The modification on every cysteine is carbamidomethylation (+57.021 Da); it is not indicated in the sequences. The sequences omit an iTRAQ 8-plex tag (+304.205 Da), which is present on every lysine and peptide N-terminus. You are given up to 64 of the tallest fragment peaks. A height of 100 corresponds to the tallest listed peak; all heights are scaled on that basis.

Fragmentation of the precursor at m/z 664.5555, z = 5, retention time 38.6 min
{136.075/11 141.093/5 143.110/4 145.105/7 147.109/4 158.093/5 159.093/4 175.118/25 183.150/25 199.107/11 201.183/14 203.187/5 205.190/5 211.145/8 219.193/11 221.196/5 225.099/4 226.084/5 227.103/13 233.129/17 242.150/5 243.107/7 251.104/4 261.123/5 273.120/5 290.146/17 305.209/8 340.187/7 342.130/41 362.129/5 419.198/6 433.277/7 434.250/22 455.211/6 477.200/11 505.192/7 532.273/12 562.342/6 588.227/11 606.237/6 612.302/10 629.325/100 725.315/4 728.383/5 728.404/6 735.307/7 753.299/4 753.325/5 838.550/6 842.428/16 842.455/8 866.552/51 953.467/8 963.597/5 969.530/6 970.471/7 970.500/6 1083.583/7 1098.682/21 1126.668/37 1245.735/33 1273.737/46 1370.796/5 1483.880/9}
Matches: {"EKPYFPIPEDYTFIQNVPLEDR": 0.99}
Chemical formula: C141[13C]14H232N34[15N]2O44
Theoretical neutral mass: 3317.7434 Da
Mass error: -0.7 ppm
Share of listed intensity explained: 74%
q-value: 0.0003
Protein match: Uncharacterized protein (HNRNPU, A0ABI7WM29)
Organism: Felis catus
Measured neutral mass: 3317.741 Da
Marked peaks:
y5 629.325
b2 866.552
b5 1273.737
int(PED) 342.130
b4 1126.668
y1 175.118
int(PI-28) 183.150
b1 434.250
a4 1098.682
y2 290.146
int(PY-28) 233.129
y7 842.428
int(PE) 227.103
y4 532.273
int(PE-28) 199.107
imm Y 136.075
y5-17 612.302
b7 1483.880
int(PI) 211.145
y8-17 953.467
int(PEDY) 505.192
int(IPE) 340.187
y9 1083.583
int(QN) 243.107
y8 970.500
y6 728.404
int(IPED) 455.211
a2 838.550
int(PEDYT) 606.237
int(PY) 261.123
b6 1370.796
y1-17 158.093
y2-17 273.120
b3 963.597
int(IQ) 242.150

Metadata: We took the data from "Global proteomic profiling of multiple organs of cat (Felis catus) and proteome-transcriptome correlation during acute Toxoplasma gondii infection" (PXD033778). The sample derives from Felis catus. Sample conditions: time: 7 days post-infection. Proteolysis: trypsin. Recorded on TripleTOF 5600.